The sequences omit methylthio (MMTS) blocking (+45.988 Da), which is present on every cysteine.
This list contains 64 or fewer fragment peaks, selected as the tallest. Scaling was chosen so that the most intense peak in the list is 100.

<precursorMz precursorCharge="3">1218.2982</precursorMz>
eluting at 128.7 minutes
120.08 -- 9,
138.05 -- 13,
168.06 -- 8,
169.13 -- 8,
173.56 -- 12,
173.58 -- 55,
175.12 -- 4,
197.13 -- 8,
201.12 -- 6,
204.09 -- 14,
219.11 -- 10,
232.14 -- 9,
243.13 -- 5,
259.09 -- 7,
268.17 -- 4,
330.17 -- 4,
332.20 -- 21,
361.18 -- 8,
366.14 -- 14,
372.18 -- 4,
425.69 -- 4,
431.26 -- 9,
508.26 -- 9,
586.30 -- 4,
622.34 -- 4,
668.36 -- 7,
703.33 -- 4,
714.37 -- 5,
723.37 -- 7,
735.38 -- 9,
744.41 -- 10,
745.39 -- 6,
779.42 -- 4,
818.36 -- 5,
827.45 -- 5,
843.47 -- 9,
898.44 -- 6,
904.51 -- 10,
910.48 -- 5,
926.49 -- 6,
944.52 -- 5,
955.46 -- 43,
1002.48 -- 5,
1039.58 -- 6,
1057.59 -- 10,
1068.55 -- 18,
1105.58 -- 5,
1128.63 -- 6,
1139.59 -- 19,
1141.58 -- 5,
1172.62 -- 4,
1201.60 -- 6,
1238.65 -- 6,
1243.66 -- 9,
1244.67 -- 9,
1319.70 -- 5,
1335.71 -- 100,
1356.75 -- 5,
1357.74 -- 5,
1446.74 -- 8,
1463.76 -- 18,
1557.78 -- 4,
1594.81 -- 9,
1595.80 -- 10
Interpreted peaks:
| m/z | ion |
|---|---|
| 175.12 | y1 +R |
| 232.14 | y2 +G |
| 361.18 | y3 +E |
| 508.26 | y4 +F |
| 735.38 | y6 +NL |
| 898.44 | y7 +Y |
| 955.46 | y8 +G |
| 1068.55 | y9 +L |
| 1139.59 | y10 +A |
| 1238.65 | y11 +V |
| 1335.71 | y12 +P |
| 668.36 | y12²⁺ |
| 1463.76 | y13 +Q |
| 1594.81 | y14 +M |
| 219.11 | b2 +AF |
| 332.20 | b3 +L |
| 431.26 | b4 +V |
| 744.41 | b7 +GQQ |
| 843.47 | b8 +V |
| 944.52 | b9 +T |
| 1057.59 | b10 +L |
| 1128.63 | b11 +A |
| 1243.66 | b12 +D |
| 1356.75 | b13 +L |
| 1446.74 | y13-NH3 |
| 1039.58 | b10-H2O |
| 169.13 | internal PV-CO |
| 197.13 | internal PV |
| 201.12 | internal VT |
| 243.13 | internal LE |
| 259.09 | internal EE |
| 268.17 | internal PVA |
| 330.17 | internal SLE |
| 372.18 | internal LEE |
| 120.08 | immonium F |
| 1244.67 | b12 13C |
| 1357.74 | b13 13C |
| 1595.80 | y14 13C |
Sequence: AFLVGQQVTLADLMSLEELMQPVALGYNLFEGR (prob. 99%)
PTMs: none
Share of listed intensity explained: 67%
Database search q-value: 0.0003
Measured neutral mass: 3651.873 Da

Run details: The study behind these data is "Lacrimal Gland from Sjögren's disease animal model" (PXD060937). Source organism: Mus musculus. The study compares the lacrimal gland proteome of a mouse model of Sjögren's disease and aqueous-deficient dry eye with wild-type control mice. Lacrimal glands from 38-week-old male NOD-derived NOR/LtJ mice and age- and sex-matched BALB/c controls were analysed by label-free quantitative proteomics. Conditions of this sample: material: lacrimal gland; strain: NOR/LtJ (NOD-derived); health: Sjögren's disease model (dry eye); time: 38 weeks of age; extract: urea lysate, S-Trap tryptic digest. Proteins were digested with trypsin. Recorded with HCD fragmentation (instrument: Orbitrap Fusion ETD).